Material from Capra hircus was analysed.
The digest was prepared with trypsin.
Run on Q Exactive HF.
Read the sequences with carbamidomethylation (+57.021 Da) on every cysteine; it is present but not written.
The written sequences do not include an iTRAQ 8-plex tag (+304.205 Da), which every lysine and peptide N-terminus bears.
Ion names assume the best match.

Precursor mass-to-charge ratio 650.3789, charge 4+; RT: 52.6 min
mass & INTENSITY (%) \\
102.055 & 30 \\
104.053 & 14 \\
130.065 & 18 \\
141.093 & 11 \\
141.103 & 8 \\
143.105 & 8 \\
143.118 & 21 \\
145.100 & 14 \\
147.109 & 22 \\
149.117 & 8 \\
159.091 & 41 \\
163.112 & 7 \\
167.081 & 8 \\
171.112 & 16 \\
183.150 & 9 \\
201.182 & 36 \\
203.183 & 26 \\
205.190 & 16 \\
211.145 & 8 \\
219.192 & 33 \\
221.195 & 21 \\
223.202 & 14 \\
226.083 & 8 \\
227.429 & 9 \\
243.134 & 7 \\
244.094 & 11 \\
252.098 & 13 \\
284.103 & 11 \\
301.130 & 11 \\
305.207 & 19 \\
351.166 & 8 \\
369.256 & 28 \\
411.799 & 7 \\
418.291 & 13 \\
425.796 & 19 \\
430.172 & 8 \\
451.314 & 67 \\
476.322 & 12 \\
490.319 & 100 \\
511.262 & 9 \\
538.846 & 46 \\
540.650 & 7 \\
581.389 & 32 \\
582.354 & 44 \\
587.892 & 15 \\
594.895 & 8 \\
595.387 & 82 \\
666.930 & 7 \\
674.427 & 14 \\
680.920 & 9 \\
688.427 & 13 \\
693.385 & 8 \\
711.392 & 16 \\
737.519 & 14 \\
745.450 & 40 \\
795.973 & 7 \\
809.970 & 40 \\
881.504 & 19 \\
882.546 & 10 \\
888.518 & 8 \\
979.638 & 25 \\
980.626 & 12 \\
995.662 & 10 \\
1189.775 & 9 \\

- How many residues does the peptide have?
  14 residues.

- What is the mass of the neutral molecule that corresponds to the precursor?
  2597.486 Da, found by subtracting 1.00728 from the m/z and multiplying the difference by 4.

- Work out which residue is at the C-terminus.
  Lysine [K].

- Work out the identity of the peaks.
  b3^2+: 490.319
b5^2+: 595.387
y1: 451.314
b4^2+: 538.846
y2: 582.354
Imm-W: 159.091
b7^2+: 745.450
b8^2+: 809.970
Imm-E: 102.055
b1^2+: 369.256
b3: 979.638
internal GL-28: 143.118
b2^2+: 425.796
y5: 881.504
y3: 711.392
internal GL: 171.112
b1: 737.519
Imm-M: 104.053
b6^2+: 688.427
internal WN: 301.130
internal PI-28: 183.150
b5: 1189.775
internal PIWN: 511.262
internal PI: 211.145
y3-18: 693.385
internal WNE: 430.172
internal LE: 243.134

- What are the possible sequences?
  KLEPIWNEVGLEMK
Est. probability: 99%